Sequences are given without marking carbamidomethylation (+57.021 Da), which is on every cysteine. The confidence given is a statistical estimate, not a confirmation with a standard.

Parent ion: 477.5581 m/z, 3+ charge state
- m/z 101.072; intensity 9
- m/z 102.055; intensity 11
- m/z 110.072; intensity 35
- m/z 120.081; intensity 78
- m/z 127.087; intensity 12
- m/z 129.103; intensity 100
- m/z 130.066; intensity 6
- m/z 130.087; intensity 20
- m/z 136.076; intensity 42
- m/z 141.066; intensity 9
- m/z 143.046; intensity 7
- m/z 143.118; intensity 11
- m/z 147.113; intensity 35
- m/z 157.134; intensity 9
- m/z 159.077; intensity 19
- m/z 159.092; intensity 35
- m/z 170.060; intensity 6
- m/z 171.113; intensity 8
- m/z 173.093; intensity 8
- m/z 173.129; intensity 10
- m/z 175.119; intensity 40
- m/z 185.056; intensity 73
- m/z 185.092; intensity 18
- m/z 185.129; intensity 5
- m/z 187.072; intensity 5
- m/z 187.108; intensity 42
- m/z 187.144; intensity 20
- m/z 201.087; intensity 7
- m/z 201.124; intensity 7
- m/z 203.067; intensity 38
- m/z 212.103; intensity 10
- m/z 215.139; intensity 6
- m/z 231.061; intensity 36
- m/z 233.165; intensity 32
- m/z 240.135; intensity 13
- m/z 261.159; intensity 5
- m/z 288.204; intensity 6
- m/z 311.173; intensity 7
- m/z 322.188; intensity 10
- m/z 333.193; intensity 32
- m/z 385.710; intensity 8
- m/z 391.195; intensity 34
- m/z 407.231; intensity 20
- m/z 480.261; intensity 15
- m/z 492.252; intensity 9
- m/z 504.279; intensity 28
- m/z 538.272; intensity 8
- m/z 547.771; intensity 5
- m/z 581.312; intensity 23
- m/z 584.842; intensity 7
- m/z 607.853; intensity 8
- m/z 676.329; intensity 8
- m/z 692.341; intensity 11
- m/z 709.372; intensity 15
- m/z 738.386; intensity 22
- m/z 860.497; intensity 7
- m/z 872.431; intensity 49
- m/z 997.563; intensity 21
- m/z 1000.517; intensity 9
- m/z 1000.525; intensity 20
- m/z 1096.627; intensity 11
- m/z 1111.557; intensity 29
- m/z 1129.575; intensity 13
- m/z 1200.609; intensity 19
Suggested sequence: DDAEKYQTFWK
ID confidence: confident
Modifications: none
Formula: C66H91N15O21
Monoisotopic mass: 1429.6514 Da
Mass error: +0.8 ppm
Matched intensity: 53%
Backbone bonds with an ion: 9 of 10
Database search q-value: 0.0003
Precursor neutral mass: 1429.652 Da
Order not fixed by the main ion series: none
Explained peaks:
* 147.113 = y1
* 333.193 = y2
* 480.261 = y3
* 581.312 = y4
* 709.372 = y5
* 872.431 = y6
* 1000.525 = y7
* 1129.575 = y8
* 1200.609 = y9
* 231.061 = b2
* 129.103 = y1-H2O
* 130.087 = y1-NH3
* 692.341 = y5-NH3
* 492.252 = y7-NH3(2+)
* 1111.557 = y8-H2O
* 203.067 = a2
* 159.077 = int(DA-CO)
* 173.093 = int(AE-CO)
* 187.072 = int(DA)
* 201.087 = int(AE)
* 101.072 = imm Q
* 102.055 = imm E
* 120.081 = imm F
* 136.076 = imm Y
* 159.092 = imm W

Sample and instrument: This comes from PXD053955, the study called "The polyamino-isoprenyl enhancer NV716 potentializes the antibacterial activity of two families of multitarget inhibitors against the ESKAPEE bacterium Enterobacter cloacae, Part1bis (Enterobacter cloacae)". The analysed material came from Enterobacter cloacae. The sample: strain: ATCC 23355; material: cell lysate; extract: streptavidin enrichment of click-labelled proteins. The proteins underwent trypsin digestion. The mass spectrometer used for acquisition was Q Exactive Plus. Multiply charged fragments may be listed at their singly charged m/z, since the data were charge-deconvoluted.